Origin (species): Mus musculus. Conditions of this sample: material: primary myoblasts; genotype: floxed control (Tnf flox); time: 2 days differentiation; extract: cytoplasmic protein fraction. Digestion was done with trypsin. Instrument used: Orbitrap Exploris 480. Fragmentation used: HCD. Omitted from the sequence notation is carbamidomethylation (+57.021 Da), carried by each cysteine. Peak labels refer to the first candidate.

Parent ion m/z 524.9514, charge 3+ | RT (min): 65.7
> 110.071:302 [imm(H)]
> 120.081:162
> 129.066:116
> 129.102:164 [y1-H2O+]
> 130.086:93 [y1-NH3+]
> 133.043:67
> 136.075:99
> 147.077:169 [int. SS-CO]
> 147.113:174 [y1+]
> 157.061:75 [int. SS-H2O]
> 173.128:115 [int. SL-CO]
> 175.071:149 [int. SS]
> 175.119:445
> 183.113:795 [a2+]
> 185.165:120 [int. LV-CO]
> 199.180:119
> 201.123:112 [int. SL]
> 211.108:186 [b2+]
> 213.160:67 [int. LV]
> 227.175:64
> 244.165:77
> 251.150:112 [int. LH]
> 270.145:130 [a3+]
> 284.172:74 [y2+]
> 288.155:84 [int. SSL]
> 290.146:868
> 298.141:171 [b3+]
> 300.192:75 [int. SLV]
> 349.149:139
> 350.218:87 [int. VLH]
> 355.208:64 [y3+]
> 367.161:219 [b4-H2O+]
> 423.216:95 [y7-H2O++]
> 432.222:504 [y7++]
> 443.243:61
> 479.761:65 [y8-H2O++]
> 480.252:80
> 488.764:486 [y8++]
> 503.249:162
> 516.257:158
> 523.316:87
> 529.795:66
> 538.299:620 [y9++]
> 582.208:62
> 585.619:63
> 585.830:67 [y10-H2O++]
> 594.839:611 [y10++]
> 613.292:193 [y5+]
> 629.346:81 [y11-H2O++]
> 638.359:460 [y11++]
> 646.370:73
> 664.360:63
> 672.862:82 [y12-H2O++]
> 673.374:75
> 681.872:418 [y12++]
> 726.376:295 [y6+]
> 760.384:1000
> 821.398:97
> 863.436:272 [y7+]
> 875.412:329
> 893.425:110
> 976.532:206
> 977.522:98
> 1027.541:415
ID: (-17.03)-QVSSLVLHIEEAHK
Chance of being right: 0.99
Not ruled out: none found
Modified residues: cyclisation to pyroglutamate on the N-terminus
Monoisotopic mass: 1571.8308 Da
Matched intensity: 59%
Cleavages seen: 11 of 13
Species: Mus musculus
Measured neutral mass: 1571.832 Da